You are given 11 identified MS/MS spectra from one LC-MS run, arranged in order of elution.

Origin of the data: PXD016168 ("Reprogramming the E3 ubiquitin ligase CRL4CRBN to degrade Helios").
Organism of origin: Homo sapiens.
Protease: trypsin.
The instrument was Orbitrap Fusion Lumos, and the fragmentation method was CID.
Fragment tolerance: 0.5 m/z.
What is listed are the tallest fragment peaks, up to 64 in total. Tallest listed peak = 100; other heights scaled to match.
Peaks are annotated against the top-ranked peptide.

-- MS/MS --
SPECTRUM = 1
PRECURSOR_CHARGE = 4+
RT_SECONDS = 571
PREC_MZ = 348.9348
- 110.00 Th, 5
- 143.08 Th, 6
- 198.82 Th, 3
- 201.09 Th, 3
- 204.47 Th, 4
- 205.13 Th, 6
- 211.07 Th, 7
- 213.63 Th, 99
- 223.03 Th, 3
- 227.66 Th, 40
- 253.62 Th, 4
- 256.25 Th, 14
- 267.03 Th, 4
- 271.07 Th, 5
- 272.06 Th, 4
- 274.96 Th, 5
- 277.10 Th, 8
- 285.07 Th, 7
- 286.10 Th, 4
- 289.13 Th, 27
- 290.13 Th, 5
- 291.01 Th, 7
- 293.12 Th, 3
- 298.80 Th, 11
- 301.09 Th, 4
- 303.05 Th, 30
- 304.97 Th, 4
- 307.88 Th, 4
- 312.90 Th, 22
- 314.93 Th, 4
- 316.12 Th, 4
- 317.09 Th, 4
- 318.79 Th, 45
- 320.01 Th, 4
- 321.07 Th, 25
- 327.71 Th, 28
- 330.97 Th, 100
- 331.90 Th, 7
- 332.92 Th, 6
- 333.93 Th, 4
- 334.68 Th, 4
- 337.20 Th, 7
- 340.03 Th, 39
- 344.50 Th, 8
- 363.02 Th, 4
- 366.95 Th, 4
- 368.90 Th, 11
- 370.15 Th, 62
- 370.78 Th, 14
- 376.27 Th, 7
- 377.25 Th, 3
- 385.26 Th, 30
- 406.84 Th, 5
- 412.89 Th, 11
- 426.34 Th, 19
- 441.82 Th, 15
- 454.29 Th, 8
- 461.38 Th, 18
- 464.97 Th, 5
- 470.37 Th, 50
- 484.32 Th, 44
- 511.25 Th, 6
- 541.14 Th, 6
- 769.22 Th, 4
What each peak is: y3++ at 213.63, y4 at 541.14, y5++ at 327.71, y6++ at 385.26, y7++ at 441.82, y8++ at 470.37, b2 at 454.29, b2++ at 227.66, b3 at 511.25, b3++ at 256.25, b4++ at 312.90, b5++ at 370.15, b7++ at 484.32, b8+++ at 368.90, y8-H2O++ at 461.38, y2 or a1 at 289.13, y3 or a2 at 426.34, precursor-H2O++++ at 344.50, immonium H at 110.00
Peptide candidates:
* [TMT6plex]-SHGIDLDHNR: high

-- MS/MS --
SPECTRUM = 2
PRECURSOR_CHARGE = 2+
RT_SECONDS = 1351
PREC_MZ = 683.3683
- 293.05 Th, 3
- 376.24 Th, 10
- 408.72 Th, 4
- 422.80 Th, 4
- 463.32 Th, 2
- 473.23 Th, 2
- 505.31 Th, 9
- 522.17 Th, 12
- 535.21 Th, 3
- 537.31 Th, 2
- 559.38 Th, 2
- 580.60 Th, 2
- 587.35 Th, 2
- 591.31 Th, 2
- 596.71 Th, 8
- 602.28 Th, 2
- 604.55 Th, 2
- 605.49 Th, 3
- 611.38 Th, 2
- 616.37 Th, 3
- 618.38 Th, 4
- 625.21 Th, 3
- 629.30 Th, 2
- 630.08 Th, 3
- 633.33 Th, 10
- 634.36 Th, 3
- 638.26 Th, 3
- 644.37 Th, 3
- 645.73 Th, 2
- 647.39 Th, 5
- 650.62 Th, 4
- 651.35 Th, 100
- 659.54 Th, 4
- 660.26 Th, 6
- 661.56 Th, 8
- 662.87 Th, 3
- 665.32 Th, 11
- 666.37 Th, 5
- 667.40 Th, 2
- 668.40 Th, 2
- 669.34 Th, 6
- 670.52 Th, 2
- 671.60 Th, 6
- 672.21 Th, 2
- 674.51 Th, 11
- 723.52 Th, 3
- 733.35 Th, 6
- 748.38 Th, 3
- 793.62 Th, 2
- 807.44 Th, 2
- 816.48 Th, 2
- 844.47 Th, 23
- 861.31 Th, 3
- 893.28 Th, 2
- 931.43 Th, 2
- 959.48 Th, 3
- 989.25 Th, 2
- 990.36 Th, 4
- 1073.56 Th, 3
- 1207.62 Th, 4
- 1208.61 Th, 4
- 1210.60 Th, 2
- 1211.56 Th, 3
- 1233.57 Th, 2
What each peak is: y1 at 376.24, y3 at 633.33, y4 at 748.38, b3 at 618.38, b4 at 733.35, b5 at 893.28, b6 at 990.36, y3-NH3 at 616.37, precursor-H2O++ at 674.51, y3 isotope at 634.36
Peptide candidates:
* [TMT6plex]-M[Oxidation]LQDC[Carbamidomethyl]PK[TMT6plex]: fairly high

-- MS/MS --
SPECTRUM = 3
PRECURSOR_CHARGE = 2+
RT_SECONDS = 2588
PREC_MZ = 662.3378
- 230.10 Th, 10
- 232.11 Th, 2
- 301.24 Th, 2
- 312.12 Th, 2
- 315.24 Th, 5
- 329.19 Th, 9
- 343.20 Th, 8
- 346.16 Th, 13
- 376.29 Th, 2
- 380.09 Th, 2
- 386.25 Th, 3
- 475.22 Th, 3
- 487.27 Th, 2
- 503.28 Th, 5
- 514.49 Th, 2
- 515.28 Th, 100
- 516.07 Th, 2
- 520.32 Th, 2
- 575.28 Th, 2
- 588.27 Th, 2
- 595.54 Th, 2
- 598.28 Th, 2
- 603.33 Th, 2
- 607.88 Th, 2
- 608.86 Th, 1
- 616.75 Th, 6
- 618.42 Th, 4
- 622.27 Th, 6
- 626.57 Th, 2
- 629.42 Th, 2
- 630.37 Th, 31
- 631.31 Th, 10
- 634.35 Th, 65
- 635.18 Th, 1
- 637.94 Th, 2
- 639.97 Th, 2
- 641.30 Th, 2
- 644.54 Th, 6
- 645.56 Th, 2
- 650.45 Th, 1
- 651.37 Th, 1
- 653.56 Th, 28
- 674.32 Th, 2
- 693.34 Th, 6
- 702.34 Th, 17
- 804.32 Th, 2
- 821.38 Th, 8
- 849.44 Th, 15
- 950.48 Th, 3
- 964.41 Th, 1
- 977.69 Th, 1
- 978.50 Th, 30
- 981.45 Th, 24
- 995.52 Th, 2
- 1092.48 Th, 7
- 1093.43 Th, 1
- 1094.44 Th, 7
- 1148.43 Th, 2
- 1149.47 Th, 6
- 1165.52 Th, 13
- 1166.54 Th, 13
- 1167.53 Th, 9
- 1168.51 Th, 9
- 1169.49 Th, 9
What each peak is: y2 at 232.11, y3 at 346.16, y5 at 622.27, y6 at 693.34, y7 at 821.38, y8 at 981.45, b1 at 343.20, b2 at 503.28, b3 at 631.31, b4 at 702.34, b5 at 849.44, b6 at 978.50, b7 at 1092.48, b8 at 1149.47, y3-NH3 at 329.19, y7-NH3 at 804.32, a1 at 315.24, a3 at 603.33, a4 at 674.32, a6 at 950.48, precursor-H2O++ at 653.56, b7 isotope at 1093.43
Peptide candidates:
* [TMT6plex]-LC[Carbamidomethyl]QAFENGR: high

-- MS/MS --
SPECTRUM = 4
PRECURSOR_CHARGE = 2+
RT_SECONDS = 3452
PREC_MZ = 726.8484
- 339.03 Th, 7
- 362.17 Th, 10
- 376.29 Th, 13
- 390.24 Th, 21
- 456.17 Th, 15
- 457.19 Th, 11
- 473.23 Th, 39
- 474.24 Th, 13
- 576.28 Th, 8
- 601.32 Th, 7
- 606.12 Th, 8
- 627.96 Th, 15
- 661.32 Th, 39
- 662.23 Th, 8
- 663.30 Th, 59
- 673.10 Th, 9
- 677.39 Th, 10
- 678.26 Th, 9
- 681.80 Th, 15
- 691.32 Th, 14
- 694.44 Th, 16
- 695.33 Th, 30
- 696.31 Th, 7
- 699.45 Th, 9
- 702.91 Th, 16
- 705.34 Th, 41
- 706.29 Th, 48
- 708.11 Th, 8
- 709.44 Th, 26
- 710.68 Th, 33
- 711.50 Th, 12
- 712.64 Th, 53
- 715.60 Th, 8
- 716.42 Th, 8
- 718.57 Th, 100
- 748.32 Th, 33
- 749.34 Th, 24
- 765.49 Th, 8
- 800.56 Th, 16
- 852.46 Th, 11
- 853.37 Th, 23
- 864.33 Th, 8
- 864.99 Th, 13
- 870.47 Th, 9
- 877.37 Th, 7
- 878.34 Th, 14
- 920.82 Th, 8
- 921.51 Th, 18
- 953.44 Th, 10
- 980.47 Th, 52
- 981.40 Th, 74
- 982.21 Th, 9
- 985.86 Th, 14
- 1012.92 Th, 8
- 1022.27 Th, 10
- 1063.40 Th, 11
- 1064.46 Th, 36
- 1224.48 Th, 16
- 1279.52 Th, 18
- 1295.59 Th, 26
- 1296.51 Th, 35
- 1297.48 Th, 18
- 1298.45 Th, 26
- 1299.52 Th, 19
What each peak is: y3 at 376.29, y4 at 473.23, y5 at 601.32, y6 at 748.32, y7 at 877.37, y8 at 1063.40, b1 at 390.24, b2 at 576.28, b3 at 705.34, b4 at 852.46, b5 at 980.47, a1 at 362.17, a3 at 677.39, y4 isotope at 474.24
Peptide candidates:
* [TMT6plex]-C[Carbamidomethyl]WEFQPSNR: high

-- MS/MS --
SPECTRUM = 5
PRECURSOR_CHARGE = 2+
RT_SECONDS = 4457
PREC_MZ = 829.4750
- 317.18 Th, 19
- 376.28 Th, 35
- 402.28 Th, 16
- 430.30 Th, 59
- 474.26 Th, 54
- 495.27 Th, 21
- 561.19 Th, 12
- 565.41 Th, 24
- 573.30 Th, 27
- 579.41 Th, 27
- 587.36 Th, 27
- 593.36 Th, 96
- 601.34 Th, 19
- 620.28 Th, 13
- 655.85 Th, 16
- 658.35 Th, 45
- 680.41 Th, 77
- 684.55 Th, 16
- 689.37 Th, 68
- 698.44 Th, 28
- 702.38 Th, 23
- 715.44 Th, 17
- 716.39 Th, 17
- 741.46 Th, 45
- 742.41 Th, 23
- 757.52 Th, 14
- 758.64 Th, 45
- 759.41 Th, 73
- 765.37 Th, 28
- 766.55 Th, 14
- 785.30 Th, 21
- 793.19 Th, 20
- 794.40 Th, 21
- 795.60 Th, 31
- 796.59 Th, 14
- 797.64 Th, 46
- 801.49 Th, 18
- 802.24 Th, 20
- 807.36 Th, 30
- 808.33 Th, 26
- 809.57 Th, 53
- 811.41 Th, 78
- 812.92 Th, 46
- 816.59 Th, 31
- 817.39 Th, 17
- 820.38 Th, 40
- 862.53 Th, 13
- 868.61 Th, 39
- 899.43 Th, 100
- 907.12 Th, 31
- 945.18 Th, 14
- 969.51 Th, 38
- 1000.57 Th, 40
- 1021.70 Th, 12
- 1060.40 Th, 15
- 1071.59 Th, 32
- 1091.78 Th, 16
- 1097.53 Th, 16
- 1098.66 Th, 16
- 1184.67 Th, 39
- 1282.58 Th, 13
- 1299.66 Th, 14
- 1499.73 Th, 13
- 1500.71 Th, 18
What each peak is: y1 at 376.28, y4 at 689.37, y6 at 899.43, y7 at 1000.57, y8 at 1071.59, y9 at 1184.67, y10 at 1299.66, b2 at 474.26, b3 at 587.36, b4 at 658.35, b5 at 759.41, b7 at 969.51, b10 at 1282.58, precursor-H2O++ at 820.38
Peptide candidates:
* [TMT6plex]-EDIATPLPSEK[TMT6plex]: high

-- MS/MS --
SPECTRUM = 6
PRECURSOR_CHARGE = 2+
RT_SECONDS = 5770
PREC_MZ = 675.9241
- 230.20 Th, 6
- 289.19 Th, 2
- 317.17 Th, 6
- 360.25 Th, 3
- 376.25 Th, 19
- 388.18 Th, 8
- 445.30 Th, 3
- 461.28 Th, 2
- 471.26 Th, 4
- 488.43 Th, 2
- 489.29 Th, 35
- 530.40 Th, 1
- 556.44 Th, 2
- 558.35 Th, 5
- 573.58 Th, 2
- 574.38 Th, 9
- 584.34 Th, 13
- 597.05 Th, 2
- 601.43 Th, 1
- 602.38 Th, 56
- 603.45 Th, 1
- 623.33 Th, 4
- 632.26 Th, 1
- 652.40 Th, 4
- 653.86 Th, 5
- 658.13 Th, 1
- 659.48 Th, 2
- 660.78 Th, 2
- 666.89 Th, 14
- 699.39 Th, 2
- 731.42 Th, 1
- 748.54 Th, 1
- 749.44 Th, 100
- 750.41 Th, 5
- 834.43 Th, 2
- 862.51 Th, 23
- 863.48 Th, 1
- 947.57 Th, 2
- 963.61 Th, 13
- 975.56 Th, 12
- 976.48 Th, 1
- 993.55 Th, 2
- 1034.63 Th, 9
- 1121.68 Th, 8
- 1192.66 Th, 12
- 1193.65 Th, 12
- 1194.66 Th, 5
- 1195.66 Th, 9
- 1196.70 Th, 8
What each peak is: y1 at 376.25, y3 at 652.40, y4 at 749.44, y6 at 963.61, y7 at 1034.63, b1 at 317.17, b2 at 388.18, b4 at 602.38, b5 at 699.39, b7 at 975.56, b3-H2O at 471.26, b4-H2O at 584.34, a1 at 289.19, a2 at 360.25, a3 at 461.28, a4 at 574.38, a7 at 947.57, b3 or y2 at 489.29, y5 or b6 at 862.51, precursor-H2O++ at 666.89, b4 isotope at 603.45, y4 isotope at 750.41, b7 isotope at 976.48
Peptide candidates:
* [TMT6plex]-SATLPYIK[TMT6plex]: high

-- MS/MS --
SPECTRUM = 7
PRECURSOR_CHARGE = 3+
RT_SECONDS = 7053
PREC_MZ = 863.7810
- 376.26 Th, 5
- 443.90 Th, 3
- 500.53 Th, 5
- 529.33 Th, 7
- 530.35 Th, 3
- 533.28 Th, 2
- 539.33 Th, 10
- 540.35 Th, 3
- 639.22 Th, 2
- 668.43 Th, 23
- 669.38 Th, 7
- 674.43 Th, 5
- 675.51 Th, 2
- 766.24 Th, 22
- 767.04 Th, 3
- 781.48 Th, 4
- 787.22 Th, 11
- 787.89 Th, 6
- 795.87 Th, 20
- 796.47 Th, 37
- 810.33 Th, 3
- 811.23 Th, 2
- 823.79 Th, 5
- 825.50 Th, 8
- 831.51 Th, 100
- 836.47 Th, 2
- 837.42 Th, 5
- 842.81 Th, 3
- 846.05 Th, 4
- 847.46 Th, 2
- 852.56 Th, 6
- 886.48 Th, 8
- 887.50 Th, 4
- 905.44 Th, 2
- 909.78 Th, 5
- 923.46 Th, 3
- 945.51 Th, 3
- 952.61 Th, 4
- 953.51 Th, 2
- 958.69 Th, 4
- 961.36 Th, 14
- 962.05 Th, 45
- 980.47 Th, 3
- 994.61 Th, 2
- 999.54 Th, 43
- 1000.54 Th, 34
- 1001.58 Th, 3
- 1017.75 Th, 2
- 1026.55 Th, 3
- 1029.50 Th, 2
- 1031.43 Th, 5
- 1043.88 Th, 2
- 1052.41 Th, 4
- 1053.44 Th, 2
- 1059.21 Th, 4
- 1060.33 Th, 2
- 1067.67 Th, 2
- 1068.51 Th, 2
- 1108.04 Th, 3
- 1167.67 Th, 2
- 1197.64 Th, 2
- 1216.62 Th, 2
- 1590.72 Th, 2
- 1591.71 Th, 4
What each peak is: y1 at 376.26, y2 at 539.33, y3 at 668.43, y4 at 781.48, y7 at 1067.67, y12 at 1590.72, y12++ at 795.87, y13++ at 852.56, b3 at 529.33, b6 at 886.48, b7 at 999.54, b16++ at 961.36, y12-H2O++ or y12-NH3++ at 787.22, y2 isotope at 540.35, y3 isotope at 669.38, b6 isotope at 887.50, b7 isotope at 1000.54
Peptide candidates:
* [TMT6plex]-ANNPPYLPPEAEDGNIEYK[TMT6plex]: high

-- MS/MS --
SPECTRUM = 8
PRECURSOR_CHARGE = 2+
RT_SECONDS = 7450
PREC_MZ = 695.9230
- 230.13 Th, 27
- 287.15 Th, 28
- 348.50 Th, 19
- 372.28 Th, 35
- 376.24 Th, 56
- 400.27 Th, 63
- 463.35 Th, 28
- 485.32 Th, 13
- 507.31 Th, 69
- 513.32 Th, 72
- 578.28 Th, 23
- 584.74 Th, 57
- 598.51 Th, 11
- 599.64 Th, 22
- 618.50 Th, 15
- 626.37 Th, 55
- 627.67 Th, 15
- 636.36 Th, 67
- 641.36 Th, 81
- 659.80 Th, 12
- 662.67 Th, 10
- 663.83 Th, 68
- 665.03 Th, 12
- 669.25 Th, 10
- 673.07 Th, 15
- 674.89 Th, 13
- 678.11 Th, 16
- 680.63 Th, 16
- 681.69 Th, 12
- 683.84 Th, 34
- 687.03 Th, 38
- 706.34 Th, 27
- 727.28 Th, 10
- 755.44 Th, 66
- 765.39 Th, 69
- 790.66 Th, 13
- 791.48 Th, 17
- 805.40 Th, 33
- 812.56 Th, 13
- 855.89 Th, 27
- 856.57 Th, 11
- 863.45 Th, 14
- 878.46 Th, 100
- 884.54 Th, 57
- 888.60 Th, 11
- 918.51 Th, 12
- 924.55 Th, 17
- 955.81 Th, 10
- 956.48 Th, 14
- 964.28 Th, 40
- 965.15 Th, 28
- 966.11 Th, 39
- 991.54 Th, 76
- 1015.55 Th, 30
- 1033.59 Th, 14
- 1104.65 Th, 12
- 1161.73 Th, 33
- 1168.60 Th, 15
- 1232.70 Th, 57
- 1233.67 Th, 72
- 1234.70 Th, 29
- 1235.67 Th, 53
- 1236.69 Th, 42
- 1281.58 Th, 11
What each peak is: y1 at 376.24, y2 at 507.31, y3 at 636.36, y4 at 765.39, y5 at 878.46, y6 at 991.54, y7 at 1104.65, b1 at 287.15, b2 at 400.27, b3 at 513.32, b4 at 626.37, b5 at 755.44, b6 at 884.54, b7 at 1015.55, a2 at 372.28, a3 at 485.32, precursor-H2O++ at 687.03
Peptide candidates:
* [TMT6plex]-GIILEEMK[TMT6plex]: high

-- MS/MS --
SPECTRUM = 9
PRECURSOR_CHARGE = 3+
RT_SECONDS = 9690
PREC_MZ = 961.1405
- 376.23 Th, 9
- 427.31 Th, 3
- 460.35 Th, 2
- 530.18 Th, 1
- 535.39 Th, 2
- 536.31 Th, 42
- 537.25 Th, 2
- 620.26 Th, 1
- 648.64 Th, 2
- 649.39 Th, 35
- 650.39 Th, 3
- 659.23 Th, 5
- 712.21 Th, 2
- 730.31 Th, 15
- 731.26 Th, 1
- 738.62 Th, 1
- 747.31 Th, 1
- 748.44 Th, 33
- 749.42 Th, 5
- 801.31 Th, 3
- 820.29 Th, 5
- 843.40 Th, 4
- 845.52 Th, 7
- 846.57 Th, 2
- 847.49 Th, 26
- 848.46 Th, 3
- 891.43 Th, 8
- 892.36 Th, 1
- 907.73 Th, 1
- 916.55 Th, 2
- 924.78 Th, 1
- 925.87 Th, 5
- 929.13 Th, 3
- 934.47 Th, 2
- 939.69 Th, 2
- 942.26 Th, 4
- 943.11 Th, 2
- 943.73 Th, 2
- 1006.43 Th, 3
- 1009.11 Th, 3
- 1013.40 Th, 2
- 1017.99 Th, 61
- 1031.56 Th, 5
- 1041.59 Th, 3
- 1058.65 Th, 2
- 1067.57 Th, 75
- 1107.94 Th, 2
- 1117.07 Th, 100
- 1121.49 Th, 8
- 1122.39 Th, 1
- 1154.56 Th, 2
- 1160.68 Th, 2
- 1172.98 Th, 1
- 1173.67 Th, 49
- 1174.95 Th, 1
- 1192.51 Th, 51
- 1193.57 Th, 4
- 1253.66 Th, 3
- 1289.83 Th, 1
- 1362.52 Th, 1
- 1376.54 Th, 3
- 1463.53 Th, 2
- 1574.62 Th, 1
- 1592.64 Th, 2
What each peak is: y1 at 376.23, y2 at 536.31, y3 at 649.39, y4 at 748.44, y5 at 847.49, y13++ at 845.52, b3 at 620.26, b5 at 820.29, b6 at 891.43, b7 at 1006.43, b8 at 1121.49, b9 at 1192.51, b11 at 1376.54, b13 at 1592.64, b15++ at 925.87, b17++ at 1017.99, b19++ at 1117.07, b20++ at 1173.67, b21++ at 1253.66, y4-H2O at 730.31, b17-H2O++ at 1009.11, y2 isotope at 537.25, y3 isotope at 650.39, y4-H2O isotope at 731.26, y5 isotope at 848.46, b6 isotope at 892.36, b8 isotope at 1122.39, b9 isotope at 1193.57
Peptide candidates:
* [TMT6plex]-MVC[Carbamidomethyl]EAADDAPSSEEEAIVVLC[Carbamidomethyl]K[TMT6plex]: high

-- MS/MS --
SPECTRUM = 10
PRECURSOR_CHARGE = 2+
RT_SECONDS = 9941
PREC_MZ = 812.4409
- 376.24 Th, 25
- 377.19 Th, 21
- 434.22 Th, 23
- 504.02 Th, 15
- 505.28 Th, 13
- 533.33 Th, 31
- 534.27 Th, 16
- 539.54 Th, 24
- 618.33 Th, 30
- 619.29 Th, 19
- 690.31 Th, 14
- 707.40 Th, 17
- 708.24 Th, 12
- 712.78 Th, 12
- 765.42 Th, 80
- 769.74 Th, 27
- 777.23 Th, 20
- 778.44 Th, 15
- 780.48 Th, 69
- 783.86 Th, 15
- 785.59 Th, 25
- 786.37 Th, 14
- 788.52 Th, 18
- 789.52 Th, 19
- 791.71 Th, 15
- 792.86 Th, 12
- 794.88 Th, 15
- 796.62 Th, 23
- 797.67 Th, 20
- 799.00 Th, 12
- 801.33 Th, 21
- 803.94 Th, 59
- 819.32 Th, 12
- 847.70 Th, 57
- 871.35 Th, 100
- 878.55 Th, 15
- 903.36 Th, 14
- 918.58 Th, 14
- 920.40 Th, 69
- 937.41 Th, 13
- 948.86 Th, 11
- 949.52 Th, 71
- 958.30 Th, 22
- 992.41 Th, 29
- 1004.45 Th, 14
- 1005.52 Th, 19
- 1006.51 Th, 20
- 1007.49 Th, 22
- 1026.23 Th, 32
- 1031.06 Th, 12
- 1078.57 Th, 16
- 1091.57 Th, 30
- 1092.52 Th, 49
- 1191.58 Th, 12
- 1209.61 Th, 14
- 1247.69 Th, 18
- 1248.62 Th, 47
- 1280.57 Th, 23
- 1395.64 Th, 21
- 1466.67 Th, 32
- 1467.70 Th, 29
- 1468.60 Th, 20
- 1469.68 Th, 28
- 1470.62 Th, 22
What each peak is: y6 at 618.33, y10 at 1004.45, y11 at 1091.57, y13 at 1247.69, b2 at 434.22, b3 at 533.33, b5 at 707.40, b8 at 1006.51, y8-NH3 at 801.33, b6-H2O at 788.52, a3 at 505.28
Peptide candidates:
* [TMT6plex]-FGVSSVAEAMALGR: fairly high

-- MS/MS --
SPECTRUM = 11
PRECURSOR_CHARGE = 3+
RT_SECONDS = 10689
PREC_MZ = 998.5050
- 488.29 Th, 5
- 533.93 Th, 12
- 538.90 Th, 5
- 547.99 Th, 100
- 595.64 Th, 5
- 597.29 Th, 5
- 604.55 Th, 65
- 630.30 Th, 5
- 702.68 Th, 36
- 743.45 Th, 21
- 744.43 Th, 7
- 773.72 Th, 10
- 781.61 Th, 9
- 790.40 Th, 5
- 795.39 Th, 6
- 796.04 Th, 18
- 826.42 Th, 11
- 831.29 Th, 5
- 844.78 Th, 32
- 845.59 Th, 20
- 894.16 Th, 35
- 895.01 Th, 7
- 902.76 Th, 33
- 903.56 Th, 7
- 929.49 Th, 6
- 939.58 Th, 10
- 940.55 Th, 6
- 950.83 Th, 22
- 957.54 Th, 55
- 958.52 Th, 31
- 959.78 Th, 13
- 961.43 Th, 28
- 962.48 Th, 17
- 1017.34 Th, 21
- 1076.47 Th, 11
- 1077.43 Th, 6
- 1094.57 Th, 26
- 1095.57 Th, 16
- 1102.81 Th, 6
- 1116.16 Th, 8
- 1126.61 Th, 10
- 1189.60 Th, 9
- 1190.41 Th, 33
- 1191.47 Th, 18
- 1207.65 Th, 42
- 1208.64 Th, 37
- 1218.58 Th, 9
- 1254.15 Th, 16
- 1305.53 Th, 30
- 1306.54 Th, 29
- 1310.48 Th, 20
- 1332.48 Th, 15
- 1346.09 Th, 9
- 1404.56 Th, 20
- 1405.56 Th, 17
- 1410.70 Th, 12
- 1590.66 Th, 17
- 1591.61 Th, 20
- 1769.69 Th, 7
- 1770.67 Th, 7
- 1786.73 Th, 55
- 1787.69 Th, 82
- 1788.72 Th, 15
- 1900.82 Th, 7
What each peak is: y4 at 488.29, y6 at 630.30, y7 at 790.40, y9 at 961.43, y10 at 1076.47, y11 at 1190.41, y11++ at 595.64, y12 at 1305.53, y13 at 1404.56, y14 at 1590.66, y14++ at 796.04, y16 at 1786.73, y16++ at 894.16, y24++ at 1332.48, b5 at 743.45, b7 at 957.54, b8 at 1094.57, b8++ at 547.99, b9 at 1207.65, b9++ at 604.55, b12++ at 795.39, b13++ at 844.78, b14++ at 902.76, b15++ at 959.78, b16++ at 1017.34, b18++ at 1102.81, b22++ at 1310.48, b23++ at 1346.09, y16-NH3 at 1769.69, b6-H2O at 826.42, b7-H2O at 939.58, b9-H2O at 1189.60, a7 at 929.49, y13++ or b11++ at 702.68, y17++ or b15-H2O++ at 950.83, b5 isotope at 744.43, b7-H2O isotope at 940.55, b7 isotope at 958.52, y9 isotope at 962.48, y10 isotope at 1077.43, b8 isotope at 1095.57, y11 isotope at 1191.47, b9 isotope at 1208.64, y12 isotope at 1306.54, y13 isotope at 1405.56, y14 isotope at 1591.61, y16-NH3 isotope at 1770.67
Peptide candidates:
* [TMT6plex]-TPLSDTLHLPVWVDNDGNC[Carbamidomethyl]AALAER: high